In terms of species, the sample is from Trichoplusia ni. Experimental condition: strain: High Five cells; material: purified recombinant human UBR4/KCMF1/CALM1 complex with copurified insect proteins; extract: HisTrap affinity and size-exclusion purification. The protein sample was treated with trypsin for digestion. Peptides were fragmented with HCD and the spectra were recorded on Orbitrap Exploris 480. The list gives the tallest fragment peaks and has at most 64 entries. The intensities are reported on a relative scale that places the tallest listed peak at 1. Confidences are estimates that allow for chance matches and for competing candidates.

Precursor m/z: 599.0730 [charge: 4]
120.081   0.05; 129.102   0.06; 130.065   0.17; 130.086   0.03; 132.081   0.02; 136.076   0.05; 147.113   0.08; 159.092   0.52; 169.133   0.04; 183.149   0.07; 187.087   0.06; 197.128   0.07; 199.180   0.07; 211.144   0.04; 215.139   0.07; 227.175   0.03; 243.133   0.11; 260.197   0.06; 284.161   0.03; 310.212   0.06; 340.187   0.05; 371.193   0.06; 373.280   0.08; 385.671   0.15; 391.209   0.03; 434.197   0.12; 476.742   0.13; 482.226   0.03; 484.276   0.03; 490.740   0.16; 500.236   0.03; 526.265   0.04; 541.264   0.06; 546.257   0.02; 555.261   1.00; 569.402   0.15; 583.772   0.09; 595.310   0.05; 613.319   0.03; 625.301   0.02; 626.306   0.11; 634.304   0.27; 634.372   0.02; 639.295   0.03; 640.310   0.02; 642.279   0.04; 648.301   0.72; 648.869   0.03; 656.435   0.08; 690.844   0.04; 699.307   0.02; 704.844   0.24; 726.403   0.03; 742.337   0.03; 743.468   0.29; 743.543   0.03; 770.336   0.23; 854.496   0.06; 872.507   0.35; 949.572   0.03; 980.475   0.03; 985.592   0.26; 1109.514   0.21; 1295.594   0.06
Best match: TSC[Carbamidomethyl]RHGAPIEWIIESSPVILK - almost certain, 99%
Modifications: carbamidomethylation on C3
Molecular formula: C107H173N29O31S
Precursor mass error: +2.3 ppm
Intensity explained: 80%
Backbone bonds with an ion: 14 of 20
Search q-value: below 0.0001
Protein's organism: Trichoplusia ni
Order not shown by the fragments: T1-H5, G6-A7, P17-V18
Matched peaks: 129.102 = y1-H2O; 130.086 = y1-NH3; 147.113 = y1; 159.092 = imm W; 169.133 = PV-CO internal; 183.149 = PI-CO internal; 197.128 = PV internal; 199.180 = II-CO internal; 211.144 = PI internal; 215.139 = IE-CO internal; 227.175 = II internal; 243.133 = IE internal; 260.197 = y2; 284.161 = SPV internal; 310.212 = PVI internal; 340.187 = PIE internal; 371.193 = SSPV internal; 373.280 = y3; 385.671 = b7(2+); 434.197 = b8(2+); 482.226 = b9-NH3(2+); 490.740 = b9(2+); 526.265 = PIEW internal; 546.257 = b10-H2O(2+); 555.261 = b10(2+); 569.402 = y5; 634.372 = y11-NH3(2+); 639.295 = b11-H2O(2+); 642.279 = b5; 648.301 = b11(2+); 656.435 = y6; 704.844 = b12(2+); 742.337 = a7; 743.468 = y7; 770.336 = b7; 854.496 = y8-H2O; 872.507 = y8; 980.475 = b9; 985.592 = y9; 1109.514 = b10; 1295.594 = b11